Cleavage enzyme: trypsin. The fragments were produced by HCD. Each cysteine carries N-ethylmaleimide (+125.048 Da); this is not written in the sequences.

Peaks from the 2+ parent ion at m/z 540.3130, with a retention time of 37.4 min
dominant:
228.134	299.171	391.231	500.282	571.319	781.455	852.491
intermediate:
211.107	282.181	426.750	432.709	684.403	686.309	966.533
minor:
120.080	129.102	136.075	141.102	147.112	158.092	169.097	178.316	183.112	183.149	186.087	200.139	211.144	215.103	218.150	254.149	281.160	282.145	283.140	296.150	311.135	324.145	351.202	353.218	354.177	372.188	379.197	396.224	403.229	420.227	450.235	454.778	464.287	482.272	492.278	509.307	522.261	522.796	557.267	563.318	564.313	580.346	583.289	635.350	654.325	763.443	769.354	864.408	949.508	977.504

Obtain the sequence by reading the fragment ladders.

The precursor, m/z 540.3130 with charge state 2+, has neutral mass 1078.611 Da.

y ions read from the C-terminal end; the starting point is water plus a proton (19.018):
y1 147.112: +128.094 = K
y2 218.150: +71.038 = A
y4 403.229: +185.079 = a gap that fits A + N, or G + Q (order open)
y5 500.282: +97.053 = P
y6 571.319: +71.037 = A
y7 684.403: +113.084 = L/I
y8 781.455: +97.052 = P
y9 852.491: +71.036 = A
y10 966.533: +114.042 = N
Remaining mass between the last y ion and MH+: 113.09 = L/I

b series, N-terminal end first, starting from the mass of a proton (1.007):
b2 228.134: +227.127 = a gap that fits A + R, or L/I + N, or Q + V (order open)
b3 299.171: +71.037 = A
b4 396.224: +97.053 = P
b5 509.307: +113.083 = L/I
b6 580.346: +71.039 = A

Combined: LNAPLAP(185.079 Da)AK. These steps give only the mass of each gap. L = Leu or Ile.

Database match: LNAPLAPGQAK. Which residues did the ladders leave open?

GQ weighs 185.080, for the gap of 185.079.
Its calculated mass is 1078.613 Da, and the precursor gives 1078.611.

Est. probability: 0.99
Peak assignments:
147.112  y1
218.150  y2
403.229  y4
500.282  y5
571.319  y6
684.403  y7
781.455  y8
391.231  y8^2
852.491  y9
426.750  y9^2
966.533  y10
228.134  b2
299.171  b3
396.224  b4
509.307  b5
580.346  b6
129.102  y1-H2O
949.508  y10-NH3
211.107  b2-NH3
281.160  b3-H2O
282.145  b3-NH3
379.197  b4-NH3
492.278  b5-NH3
563.318  b6-NH3
200.139  a2
141.102  internal AP-CO
158.092  internal NA-CO
169.097  internal AP
183.149  internal PL-CO
186.087  internal NA
211.144  internal PL
282.181  internal APL
283.140  internal NAP
353.218  internal APLA
354.177  internal APGQ
564.313  internal PLAPGQ